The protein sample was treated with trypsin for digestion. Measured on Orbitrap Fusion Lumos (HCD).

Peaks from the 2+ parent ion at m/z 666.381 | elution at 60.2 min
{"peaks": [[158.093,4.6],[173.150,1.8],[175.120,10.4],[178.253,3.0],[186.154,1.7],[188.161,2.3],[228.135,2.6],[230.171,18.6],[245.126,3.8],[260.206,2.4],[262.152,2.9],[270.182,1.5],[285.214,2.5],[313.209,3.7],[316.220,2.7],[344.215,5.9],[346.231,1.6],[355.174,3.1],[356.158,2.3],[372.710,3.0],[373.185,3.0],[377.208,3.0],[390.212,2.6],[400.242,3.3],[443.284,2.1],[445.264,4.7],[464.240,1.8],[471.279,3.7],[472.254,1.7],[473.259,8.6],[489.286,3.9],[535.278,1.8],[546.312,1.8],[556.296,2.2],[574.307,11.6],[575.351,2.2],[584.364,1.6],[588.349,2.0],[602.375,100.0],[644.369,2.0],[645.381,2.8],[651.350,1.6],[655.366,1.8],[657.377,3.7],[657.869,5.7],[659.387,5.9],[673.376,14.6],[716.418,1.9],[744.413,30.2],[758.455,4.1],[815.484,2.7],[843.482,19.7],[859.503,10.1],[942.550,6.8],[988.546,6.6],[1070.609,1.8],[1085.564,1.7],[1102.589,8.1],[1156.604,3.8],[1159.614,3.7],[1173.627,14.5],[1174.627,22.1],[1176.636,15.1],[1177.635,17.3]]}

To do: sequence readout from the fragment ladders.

Precursor at m/z 666.381 and 2+, hence neutral mass 1330.747 Da.

For the y series, read from the C-terminus and start from water plus a proton (19.018):
y1 175.120: +156.102 = R
y2 262.152: +87.032 = S
y3 390.212: +128.060 = Q
y4 489.286: +99.074 = V
y5 588.349: +99.063 = V
y6 659.387: +71.038 = A
y7 758.455: +99.068 = V
y8 859.503: +101.048 = T
y9 988.546: +129.043 = E
Gap between the last y ion and the whole peptide (MH+): 343.21 = N with the terminal +229.16

For the b series, read from the N-terminus and start from a proton (1.007):
b1 344.215: +343.208 = N with the terminal +229.16
b2 473.259: +129.044 = E
b3 574.307: +101.048 = T
b4 673.376: +99.069 = V
b5 744.413: +71.037 = A
b6 843.482: +99.069 = V
b7 942.550: +99.068 = V
b8 1070.609: +128.059 = Q
Subtract the last b ion from the whole peptide (MH+, less water): 243.14 = a gap (could be R + S, in either order)

Match: (+229.16)-NETVAVVQSR, calculated mass 1330.741 Da.

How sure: very high
Explained peaks: 744.413 b5, 843.482 b6, 230.171 tag ion, 673.376 b4, 574.307 b3, 175.120 y1, 859.503 y8, 473.259 b2, 942.550 b7, 988.546 y9, 659.387 y6, 344.215 b1, 657.869 prec-NH3²⁺, 445.264 a2, 158.093 y1-NH3, 758.455 y7, 489.286 y4, 245.126 y2-NH3, 657.377 prec-H2O²⁺, 373.185 y3-NH3, 262.152 y2, 645.381 a4, 815.484 a6, 316.220 a1, 390.212 y3, 228.135 VQ internal, 556.296 b3-H2O, 588.349 y5, 716.418 a5, 655.366 b4-H2O, 1070.609 b8, 546.312 a3, 472.254 y4-NH3, 270.182 VAV internal